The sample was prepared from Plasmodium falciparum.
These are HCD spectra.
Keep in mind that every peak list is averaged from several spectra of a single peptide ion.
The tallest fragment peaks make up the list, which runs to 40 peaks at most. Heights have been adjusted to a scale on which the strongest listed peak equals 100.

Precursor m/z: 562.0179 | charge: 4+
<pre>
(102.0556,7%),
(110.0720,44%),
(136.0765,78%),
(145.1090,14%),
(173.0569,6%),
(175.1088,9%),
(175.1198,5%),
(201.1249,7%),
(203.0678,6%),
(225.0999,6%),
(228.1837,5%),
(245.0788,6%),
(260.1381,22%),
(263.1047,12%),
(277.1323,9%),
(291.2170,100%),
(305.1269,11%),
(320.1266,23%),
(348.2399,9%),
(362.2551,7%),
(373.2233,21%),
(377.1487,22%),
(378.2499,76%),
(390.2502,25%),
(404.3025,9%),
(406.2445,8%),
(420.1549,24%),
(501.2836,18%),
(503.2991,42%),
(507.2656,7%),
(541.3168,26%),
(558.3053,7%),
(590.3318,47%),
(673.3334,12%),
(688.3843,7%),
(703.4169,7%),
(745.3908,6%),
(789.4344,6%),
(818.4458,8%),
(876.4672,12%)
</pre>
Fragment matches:
m/z 102.06: imm E
m/z 110.07: imm H
m/z 136.08: imm Y
m/z 145.11: tag ion
m/z 173.06: internal GD
m/z 203.07: internal DS
m/z 225.10: internal HS
m/z 245.08: internal DE
m/z 260.14: b_1
m/z 291.22: y_1
m/z 373.22: b_2
m/z 378.25: y_2
m/z 501.28: b_3
m/z 507.27: y_7(2+)
m/z 541.32: y_3
m/z 558.31: b_4
m/z 673.33: b_5
m/z 688.38: y_4
m/z 789.43: y_5
m/z 876.47: y_6
Proposed sequence: (itraq4)-DLQGDSDDELHSTFYSK(itraq4), 99%
PTMs: an iTRAQ 4-plex tag on the N-terminus and an iTRAQ 4-plex tag on K17
Calculated monoisotopic mass: 2244.0426 Da
Share of listed intensity explained: 62%
Bonds covered: 12 of 16
Order not shown by the fragments: S6-L10